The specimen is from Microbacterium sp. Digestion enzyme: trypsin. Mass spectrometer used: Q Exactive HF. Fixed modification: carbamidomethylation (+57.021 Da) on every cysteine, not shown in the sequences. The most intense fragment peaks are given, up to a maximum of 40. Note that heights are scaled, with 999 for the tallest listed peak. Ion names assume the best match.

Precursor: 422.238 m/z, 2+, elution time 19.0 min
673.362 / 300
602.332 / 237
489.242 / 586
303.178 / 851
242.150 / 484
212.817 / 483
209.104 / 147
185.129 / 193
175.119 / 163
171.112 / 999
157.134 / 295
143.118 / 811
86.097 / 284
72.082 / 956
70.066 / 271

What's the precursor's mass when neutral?
842.461 Da, where the mass equals 2 times (m/z − 1.00728).

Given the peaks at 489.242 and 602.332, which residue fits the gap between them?
The observed gap, 113.090, agrees with the residue mass of leucine or isoleucine (L/I), 113.084.

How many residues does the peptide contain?
9 amino acid residues.

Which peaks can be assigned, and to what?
{"175.119": "y1", "303.178": "y3", "489.242": "y5", "602.332": "y6", "673.362": "y7", "171.112": "b2", "242.150": "b3", "143.118": "a2", "157.134": "int. AI-CO", "185.129": "int. AI", "72.082": "V immonium", "86.097": "L/I immonium"}

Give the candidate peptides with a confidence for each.
VAAIADGAR
How sure: 99%

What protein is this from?
Large ribosomal subunit protein uL18 (rplR, A0A147F576, Microbacterium testaceum), residues 105 to 113 (shared; other genes: 1).

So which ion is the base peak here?
The peak at m/z 171.112 is b2: the first 2 residues (VA), charge 1+.

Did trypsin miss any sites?
Zero missed sites.